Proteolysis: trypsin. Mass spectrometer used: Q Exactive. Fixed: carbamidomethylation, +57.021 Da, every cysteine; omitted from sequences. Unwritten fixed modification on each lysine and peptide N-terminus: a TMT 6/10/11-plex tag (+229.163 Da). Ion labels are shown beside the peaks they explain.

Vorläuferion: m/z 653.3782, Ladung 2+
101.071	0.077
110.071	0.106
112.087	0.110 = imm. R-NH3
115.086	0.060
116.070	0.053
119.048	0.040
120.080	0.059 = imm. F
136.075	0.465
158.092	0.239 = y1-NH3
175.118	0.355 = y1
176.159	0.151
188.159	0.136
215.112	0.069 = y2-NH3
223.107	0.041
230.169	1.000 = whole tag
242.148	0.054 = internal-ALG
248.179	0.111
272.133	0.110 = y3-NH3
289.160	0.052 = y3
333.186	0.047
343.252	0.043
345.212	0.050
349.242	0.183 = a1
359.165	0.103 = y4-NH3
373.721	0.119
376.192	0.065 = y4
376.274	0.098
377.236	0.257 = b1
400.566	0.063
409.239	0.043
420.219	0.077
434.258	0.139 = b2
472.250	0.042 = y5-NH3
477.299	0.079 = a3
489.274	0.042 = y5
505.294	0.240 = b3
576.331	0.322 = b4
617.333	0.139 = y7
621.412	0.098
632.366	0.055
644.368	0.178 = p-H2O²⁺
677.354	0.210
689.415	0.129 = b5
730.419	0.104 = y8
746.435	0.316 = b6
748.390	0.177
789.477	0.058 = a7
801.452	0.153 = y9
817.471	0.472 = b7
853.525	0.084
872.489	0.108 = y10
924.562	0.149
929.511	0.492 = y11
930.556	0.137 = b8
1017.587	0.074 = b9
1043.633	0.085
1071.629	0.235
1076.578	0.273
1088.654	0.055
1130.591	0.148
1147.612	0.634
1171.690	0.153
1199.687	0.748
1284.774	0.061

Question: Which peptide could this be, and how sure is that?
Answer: FGAALGALSGGR (confident, 99%)

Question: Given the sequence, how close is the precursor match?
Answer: Referenced to the computed m/z of 653.3775, the error is +1.1 ppm.

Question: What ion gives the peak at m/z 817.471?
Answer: The peak at m/z 817.471 is assigned to b7, which represents the first 7 residues (FGAALGA), charge 1+.